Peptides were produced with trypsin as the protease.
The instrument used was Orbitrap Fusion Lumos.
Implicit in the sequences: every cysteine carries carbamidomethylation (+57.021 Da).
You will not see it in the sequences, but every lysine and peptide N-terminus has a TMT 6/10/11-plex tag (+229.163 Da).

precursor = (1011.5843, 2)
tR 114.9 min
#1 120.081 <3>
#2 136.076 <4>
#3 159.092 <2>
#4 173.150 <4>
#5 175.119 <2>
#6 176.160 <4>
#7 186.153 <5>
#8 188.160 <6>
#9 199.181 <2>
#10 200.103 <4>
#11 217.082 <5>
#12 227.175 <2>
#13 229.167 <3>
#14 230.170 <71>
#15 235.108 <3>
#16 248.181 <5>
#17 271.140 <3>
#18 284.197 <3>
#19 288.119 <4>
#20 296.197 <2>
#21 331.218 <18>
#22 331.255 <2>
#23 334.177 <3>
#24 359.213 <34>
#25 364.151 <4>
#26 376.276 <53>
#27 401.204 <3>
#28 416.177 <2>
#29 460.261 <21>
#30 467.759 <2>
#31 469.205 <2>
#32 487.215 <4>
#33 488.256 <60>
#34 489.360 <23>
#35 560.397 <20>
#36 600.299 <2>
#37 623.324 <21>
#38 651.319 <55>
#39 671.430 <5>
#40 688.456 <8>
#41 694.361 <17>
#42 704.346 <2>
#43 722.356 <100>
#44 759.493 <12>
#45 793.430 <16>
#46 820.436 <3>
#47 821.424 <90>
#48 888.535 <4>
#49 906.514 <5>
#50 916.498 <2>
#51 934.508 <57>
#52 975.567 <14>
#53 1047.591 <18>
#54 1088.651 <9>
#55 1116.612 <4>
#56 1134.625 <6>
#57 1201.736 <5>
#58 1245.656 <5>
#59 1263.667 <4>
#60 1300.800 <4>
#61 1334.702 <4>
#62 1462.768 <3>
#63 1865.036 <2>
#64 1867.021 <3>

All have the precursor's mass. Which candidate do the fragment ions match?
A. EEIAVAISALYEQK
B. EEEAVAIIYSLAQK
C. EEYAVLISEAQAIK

C, which is EEYAVLISEAQAIK. b and y ion matches: 3 for A, 5 for B and 21 for C.

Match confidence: almost certain
Matched peaks: imm(Y) 136.076, internal LI-CO 199.181, internal AQ 200.103, internal SE 217.082, internal LI 227.175, intact tag 230.170, internal YA 235.108, internal AQA 271.140, internal AVL 284.197, internal SEA 288.119, a1 331.218, internal YAV 334.177, b1 359.213, internal EYA 364.151, y1 376.276, internal ISEA 401.204, internal SEAQ 416.177, a2 460.261, b2 488.256, y2 489.360, y3 560.397, a3 623.324, b3 651.319, y4-NH3 671.430, y4 688.456, a4 694.361, b4-H2O 704.346, b4 722.356, y5 759.493, a5 793.430, b5 821.424, y6 888.535, a6 906.514, b6-H2O 916.498, b6 934.508, y7 975.567, b7 1047.591, y8 1088.651, b8-H2O 1116.612, b8 1134.625, y9 1201.736, b9-H2O 1245.656, b9 1263.667, y10 1300.800, b10 1334.702, b11 1462.768